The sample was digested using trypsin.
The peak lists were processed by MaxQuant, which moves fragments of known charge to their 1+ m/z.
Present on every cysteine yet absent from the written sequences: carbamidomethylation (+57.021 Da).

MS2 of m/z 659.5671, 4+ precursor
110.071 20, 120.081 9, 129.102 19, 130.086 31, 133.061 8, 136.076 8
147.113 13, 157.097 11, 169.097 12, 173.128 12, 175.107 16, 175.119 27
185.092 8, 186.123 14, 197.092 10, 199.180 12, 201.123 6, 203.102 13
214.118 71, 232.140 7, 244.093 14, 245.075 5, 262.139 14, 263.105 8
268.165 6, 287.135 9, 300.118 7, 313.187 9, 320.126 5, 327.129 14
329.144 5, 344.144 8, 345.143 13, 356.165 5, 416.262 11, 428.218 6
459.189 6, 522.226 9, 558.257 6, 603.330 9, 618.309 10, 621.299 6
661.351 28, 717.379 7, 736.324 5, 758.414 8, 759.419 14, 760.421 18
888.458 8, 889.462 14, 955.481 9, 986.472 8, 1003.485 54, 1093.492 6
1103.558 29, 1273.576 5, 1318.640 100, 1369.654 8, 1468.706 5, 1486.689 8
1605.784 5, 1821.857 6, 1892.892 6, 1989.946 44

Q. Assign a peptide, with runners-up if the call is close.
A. TTDQTVPATDHVDGLETHVNIEDK
Match probability: 99%

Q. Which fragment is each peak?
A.
mz,ion
1989.946,y18
130.086,y1-17
110.071,immonium H
129.102,y1-18
175.107,a2
262.139,y2
203.102,b2
147.113,y1
618.309,y5
522.226,int(PATDH)
955.481,y8
185.092,b2-18
1369.654,y12
986.472,y18-18^2
717.379,y6
300.118,b3-18
268.165,int(VPA)
1821.857,y16
1892.892,y17
621.299,int(PATDHV)
1605.784,y14